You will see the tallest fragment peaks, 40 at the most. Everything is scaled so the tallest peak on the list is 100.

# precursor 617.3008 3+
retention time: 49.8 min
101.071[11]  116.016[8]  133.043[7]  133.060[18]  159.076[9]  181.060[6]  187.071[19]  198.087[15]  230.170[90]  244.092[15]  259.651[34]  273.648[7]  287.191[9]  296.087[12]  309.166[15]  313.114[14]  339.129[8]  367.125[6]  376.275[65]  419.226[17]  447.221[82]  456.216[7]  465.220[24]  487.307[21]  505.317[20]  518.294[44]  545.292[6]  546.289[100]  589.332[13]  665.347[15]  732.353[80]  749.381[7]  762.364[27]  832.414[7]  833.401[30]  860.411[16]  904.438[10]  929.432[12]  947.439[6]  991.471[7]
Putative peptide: unidentified
Observed mass: 1848.881 Da

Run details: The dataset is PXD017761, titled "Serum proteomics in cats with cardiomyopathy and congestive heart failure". The sample was prepared from Felis catus. Experimental condition: material: serum. Cleavage enzyme: trypsin. Spectra from Q Exactive.